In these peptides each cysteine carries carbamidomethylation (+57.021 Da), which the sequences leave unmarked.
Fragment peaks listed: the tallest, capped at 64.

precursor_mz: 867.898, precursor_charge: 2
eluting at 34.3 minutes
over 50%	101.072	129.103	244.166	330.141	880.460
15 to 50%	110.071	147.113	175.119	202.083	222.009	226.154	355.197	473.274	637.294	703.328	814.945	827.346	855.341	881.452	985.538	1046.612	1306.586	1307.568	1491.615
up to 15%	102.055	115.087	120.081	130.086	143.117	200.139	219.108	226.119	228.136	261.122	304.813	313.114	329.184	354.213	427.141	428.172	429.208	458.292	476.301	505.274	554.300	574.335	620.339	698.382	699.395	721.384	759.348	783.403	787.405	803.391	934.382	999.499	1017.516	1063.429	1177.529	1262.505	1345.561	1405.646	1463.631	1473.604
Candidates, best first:
- SNQVECHPYFTQPK [0.99]
Modifications: only the fixed ones
Calculated mass: 1733.7832 Da
Protein match: Aldo-keto reductase family 1 member D1 (AKR1D1, P51857)
Residues: 191-204
Organism: Homo sapiens
Precursor neutral mass: 1733.781 Da
Stretches of unproven order: S1-N2, T11-Q12
Ion assignments: imm(Q) (101.072), imm(E) (102.055), imm(H) (110.071), imm(F) (120.081), y1-18 (129.103), y1-17 (130.086), y1 (147.113), internal QV-28 (200.139), b2 (202.083), internal QP (226.119), y2-18 (226.154), internal QV (228.136), y2 (244.166), internal PY (261.122), b3-17 (313.114), b3 (330.141), y3-18 (354.213), y3-17 (355.197), internal ECH (427.141), b7^2 (428.172), b4 (429.208), y4 (473.274), y5 (620.339), internal PYFTQ (637.294), y11^2 (703.328), y6 (783.403), a7 (827.346), b7 (855.341), y7 (880.460), b8-18 (934.382), y8-18 (999.499), y8 (1017.516), y9 (1177.529), b10 (1262.505), y10 (1306.586), b11-18 (1345.561), y11 (1405.646), a12 (1463.631), b12-18 (1473.604), b12 (1491.615)

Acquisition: The material is from Homo sapiens. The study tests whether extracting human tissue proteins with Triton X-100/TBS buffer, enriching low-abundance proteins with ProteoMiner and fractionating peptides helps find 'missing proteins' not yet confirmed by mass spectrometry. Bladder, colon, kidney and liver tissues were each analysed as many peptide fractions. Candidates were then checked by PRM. Sample details: material: liver tissue; method: LC-MS/MS, Q Exactive HF. Spectra were acquired by HCD fragmentation.